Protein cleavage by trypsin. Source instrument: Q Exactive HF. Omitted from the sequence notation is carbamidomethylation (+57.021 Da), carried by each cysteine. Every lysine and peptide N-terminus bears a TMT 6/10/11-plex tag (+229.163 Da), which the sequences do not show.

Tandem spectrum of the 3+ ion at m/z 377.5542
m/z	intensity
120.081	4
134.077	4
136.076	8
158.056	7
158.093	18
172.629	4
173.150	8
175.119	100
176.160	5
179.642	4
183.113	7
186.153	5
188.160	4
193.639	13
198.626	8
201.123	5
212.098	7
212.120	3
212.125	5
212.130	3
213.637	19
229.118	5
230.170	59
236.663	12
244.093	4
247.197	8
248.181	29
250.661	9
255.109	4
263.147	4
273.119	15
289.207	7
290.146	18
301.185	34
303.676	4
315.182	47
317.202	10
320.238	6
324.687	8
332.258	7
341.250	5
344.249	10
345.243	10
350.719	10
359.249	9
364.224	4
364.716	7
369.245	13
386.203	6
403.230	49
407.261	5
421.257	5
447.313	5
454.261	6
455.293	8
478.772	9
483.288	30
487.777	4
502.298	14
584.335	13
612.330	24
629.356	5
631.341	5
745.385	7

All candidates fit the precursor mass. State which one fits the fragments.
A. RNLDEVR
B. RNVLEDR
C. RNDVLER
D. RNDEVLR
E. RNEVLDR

Option: E; peptide: RNEVLDR. How many b and y ions does each candidate match? 8 for A, 8 for B, 6 for C, 6 for D and 13 for E.

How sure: 0.99
Assigned peaks: 175.119: y(1), 230.170: whole tag, 403.230: y(3), 315.182: b(3)(2+), 483.288: b(2)-17, 612.330: b(3)-17, 290.146: y(2), 158.093: y(1)-17, 273.119: y(2)-17, 502.298: y(4), 193.639: b(1)(2+), 250.661: b(2)(2+), 478.772: b(6)(2+), 745.385: y(6), 364.716: b(4)(2+), 386.203: y(3)-17, 229.118: int. EV, 629.356: b(3), 201.123: int. EV-28, 631.341: y(5), 421.257: b(5)(2+), 244.093: int. NE